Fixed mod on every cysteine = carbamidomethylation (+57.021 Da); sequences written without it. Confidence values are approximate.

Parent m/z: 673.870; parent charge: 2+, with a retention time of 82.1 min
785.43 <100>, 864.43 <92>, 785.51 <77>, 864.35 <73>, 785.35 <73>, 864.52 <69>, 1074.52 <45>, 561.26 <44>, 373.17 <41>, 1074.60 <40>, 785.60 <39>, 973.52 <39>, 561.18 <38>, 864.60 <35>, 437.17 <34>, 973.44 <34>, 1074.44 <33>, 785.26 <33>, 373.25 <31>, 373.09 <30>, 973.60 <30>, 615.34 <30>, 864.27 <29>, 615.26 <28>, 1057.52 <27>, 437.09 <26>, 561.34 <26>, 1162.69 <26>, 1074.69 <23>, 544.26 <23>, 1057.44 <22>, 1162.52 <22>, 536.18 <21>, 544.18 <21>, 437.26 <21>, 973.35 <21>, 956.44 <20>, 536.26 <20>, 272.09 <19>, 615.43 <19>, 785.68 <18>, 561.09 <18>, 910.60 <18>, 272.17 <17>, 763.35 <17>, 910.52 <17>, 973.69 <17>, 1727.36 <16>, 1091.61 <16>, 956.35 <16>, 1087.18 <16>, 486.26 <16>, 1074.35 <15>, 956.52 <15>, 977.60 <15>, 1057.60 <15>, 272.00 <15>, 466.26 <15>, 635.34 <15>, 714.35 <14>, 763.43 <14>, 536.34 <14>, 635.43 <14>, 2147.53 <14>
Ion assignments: 437.17 y3, 536.18 y4, 635.34 y5, 763.35 y6, 864.43 y7, 977.60 y8, 1091.61 y9, 1162.69 y10, 910.60 b9, 1057.52 b10, 272.09 y2-H2O, 466.26 b5-NH3
Plausible peptides:
1) LAANITQVVFDR (90%)
PTMs: none
Formula: C60H99N17O18
Theoretical neutral mass: 1345.7354 Da
Explained intensity: 17%
Cleavages seen: 9 of 11
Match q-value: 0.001
From protein: Large ribosomal subunit protein uL18 (rplR, Q6MSP1)
Residues: 82-93
Precursor neutral mass: 1345.725 Da
Peptide ends: one end was not made by the enzyme

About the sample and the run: Species listed for the study: Mycoplasmoides genitalium G37 and Mycoplasma mycoides subsp. capri str. GM12. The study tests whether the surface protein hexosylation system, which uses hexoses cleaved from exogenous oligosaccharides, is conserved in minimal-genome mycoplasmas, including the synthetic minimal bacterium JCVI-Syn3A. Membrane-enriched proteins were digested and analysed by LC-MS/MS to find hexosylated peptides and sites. The sample: strain: JCVI-Syn3A; material: membrane-enriched cell fraction; genotype: synthetic minimal genome; medium: SP4 medium with 3 mg/mL maltose; time: stationary phase; extract: trypsin/Lys-C digest, C18 cleanup. Digestion: trypsin. Which instrument? LTQ Orbitrap Velos Pro. MS2 resolution: low (0.5 m/z tolerance).